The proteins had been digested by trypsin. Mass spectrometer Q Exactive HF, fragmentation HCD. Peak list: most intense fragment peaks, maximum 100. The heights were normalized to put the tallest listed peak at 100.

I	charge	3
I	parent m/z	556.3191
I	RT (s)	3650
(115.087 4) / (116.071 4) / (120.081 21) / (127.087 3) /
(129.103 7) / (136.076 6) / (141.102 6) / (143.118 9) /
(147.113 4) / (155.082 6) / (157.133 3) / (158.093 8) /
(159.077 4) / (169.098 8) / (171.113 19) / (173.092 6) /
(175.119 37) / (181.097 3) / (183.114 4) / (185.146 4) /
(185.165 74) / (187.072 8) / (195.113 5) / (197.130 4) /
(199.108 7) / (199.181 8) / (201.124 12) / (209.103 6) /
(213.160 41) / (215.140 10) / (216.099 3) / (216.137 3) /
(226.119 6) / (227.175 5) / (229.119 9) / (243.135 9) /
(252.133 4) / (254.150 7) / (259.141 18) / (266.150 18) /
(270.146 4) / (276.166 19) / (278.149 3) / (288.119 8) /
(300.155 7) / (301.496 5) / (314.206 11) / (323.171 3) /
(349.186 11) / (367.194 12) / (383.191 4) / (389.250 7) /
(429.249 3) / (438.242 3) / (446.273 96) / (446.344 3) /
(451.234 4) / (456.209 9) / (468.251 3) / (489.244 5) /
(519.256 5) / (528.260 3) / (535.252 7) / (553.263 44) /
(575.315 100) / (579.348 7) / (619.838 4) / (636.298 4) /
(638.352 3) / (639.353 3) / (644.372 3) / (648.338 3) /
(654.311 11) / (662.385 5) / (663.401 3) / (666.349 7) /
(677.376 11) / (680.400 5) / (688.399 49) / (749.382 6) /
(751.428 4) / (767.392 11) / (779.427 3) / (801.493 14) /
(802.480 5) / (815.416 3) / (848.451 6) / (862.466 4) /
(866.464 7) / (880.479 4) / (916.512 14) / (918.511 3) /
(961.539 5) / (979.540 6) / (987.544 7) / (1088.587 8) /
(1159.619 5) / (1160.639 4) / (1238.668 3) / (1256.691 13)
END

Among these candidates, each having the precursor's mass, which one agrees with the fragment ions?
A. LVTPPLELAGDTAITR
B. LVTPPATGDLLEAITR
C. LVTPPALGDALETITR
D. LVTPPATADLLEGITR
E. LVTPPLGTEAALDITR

Option D. b and y ions matched to peaks: 9 for A, 12 for B, 10 for C, 20 for D and 10 for E.

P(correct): 99%
Explained peaks: y5 575.315, y4 446.273, a2 185.165, y6 688.399, internal PPATAD 553.263, b2 213.160, y1 175.119, y2 276.166, internal GI 171.113, y2-NH3 259.141, internal PPA 266.150, y7 801.493, y8 916.512, y12 1256.691, internal VT 201.124, y13^2 677.376, b3 314.206, internal IT 215.140, internal GI-CO 143.118, internal LE 243.135, internal PATAD 456.209, internal DL 229.119, y1-NH3 158.093, internal LL-CO 199.181, internal PA 169.098, y10 1088.587, internal AD 187.072, internal TAD 288.119, internal TP 199.108, y3 389.250, internal ADL 300.155, y9 987.544, b6 579.348, b9 866.464, b9-H2O 848.451, b10 979.540, internal PA-CO 141.102, internal AT 173.092, internal AT-H2O 155.082, b10-H2O 961.539, b7-H2O 662.385, internal LL 227.175, y11 1159.619, b7 680.400, internal PP 195.113, b8 751.428, internal PAT-H2O 252.133, internal VT-H2O 183.114, internal AD-CO 159.077, y12-H2O^2 619.838, internal PAT 270.146, internal IT-H2O 197.130, y4-NH3 429.249, internal TP-H2O 181.097, y12-H2O 1238.668